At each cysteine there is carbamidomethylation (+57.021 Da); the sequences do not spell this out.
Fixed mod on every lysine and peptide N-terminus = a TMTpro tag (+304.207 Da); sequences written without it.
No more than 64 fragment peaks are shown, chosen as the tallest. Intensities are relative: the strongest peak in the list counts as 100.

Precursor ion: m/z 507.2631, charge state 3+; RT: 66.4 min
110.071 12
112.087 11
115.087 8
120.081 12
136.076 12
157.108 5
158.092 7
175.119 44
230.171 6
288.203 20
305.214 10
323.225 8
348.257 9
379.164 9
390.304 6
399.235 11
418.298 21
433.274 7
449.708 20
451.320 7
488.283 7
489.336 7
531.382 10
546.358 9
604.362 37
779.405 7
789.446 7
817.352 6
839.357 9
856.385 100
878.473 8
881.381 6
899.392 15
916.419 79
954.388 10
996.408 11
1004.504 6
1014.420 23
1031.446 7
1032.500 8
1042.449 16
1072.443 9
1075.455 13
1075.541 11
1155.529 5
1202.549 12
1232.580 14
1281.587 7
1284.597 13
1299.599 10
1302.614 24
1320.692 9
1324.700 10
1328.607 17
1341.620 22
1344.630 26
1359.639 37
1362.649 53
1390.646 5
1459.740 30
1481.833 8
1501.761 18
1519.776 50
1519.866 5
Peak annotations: 175.119 [y1 +R], 288.203 [y2 +L], 488.283 [y4 +AE], 779.405 [y6 +YQ], 878.473 [y7 +V], 1031.446 [y8 +D(+37.95)], 418.298 [b1 +L], 489.336 [b2 +A], 1032.500 [b6], 1232.580 [b8 +AE], 157.108 [y1-H2O], 158.092 [y1-NH3], 399.235 [y3-H2O], 1014.420 [y8-NH3], 390.304 [a1], 1004.504 [a6], 1519.776 [parent], 112.087 [R-NH3 immonium], 136.076 [Y immonium], 305.214 [tag ion]
Putative peptide: LADVYQAELR, carrying a calcium ion in place of two protons (+37.947 Da) at an undetermined site (probable)
From protein: Glial fibrillary acidic protein (Gfap, P47819)
Protein positions: 110-119
Measured neutral mass: 1518.767 Da

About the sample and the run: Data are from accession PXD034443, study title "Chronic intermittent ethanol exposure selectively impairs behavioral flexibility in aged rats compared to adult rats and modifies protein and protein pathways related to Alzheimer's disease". The sample comes from Rattus norvegicus. The sample: material: hippocampus; time: aged (70 weeks old at start); tmt mix: ethanol gavage and water gavage rats; fraction: 23. Proteins were proteolysed with trypsin. Mass spectrometer: Q Exactive HF.